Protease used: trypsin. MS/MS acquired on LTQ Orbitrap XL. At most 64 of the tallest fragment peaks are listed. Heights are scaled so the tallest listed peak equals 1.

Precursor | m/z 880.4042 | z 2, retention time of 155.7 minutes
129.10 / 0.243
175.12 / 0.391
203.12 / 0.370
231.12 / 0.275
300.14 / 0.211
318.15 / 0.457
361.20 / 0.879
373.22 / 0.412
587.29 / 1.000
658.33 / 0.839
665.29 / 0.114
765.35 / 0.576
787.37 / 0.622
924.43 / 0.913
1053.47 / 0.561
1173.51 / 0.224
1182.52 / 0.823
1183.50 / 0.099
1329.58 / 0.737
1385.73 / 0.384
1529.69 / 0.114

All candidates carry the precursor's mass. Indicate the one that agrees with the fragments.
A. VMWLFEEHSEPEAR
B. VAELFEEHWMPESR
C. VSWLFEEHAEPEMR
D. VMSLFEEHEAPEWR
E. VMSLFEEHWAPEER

D
Totals of matched b and y ions: 4 for A, 1 for B, 2 for C, 15 for D and 11 for E.

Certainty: 0.99
Assigned peaks:
175.12: y1
361.20: y2
587.29: y4
658.33: y5
787.37: y6
924.43: y7
1053.47: y8
1182.52: y9
1329.58: y10
665.29: y10²⁺
1529.69: y12
765.35: y12²⁺
231.12: b2
318.15: b3
1173.51: b10
300.14: b3-H2O
203.12: a2